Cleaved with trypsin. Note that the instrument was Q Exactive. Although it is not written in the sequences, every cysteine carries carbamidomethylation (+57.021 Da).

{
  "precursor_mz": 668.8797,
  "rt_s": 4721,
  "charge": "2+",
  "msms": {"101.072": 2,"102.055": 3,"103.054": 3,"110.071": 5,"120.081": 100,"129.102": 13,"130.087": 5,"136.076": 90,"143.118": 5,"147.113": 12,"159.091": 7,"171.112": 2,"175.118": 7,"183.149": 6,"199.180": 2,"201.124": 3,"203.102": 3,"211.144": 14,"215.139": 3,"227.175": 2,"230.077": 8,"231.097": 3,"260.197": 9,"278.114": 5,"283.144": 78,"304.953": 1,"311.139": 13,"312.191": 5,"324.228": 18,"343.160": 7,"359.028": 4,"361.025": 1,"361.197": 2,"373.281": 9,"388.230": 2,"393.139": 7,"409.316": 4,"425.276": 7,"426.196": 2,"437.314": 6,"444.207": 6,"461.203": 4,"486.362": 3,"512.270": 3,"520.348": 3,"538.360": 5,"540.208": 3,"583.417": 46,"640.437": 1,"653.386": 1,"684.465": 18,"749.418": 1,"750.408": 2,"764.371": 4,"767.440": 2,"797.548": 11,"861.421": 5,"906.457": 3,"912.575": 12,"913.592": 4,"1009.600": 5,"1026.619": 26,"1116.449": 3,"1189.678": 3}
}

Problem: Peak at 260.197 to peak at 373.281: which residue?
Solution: The distance between the peaks is 113.084, which fits the residue mass of leucine or isoleucine (L/I), 113.084.

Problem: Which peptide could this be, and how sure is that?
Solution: FYNDLTPLLLK
How sure: very high

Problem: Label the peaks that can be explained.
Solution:
120.081,imm F
129.102,y1-H2O
130.087,y1-NH3
136.076,imm Y
147.113,y1
183.149,int(PL-CO)
199.180,int(LL-CO)
211.144,int(PL)
215.139,int(LT)
227.175,int(LL)
230.077,int(ND)
260.197,y2
278.114,int(YN)
283.144,a2
311.139,b2
312.191,int(LTP)
324.228,int(PLL)
343.160,int(NDL)
373.281,y3
393.139,int(YND)
425.276,int(LTPL)
437.314,int(PLLL)
444.207,int(NDLT)
486.362,y4
540.208,b4
583.417,y5
684.465,y6
797.548,y7
912.575,y8
1009.600,y9-NH3
1026.619,y9
1189.678,y10

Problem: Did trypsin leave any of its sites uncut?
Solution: Zero.

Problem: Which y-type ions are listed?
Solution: y1, y2, y3, y4, y5, y6, y7, y8, y9 and y10.

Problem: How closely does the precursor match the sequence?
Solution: Referenced to the computed m/z of 668.8792, the error is +0.8 ppm.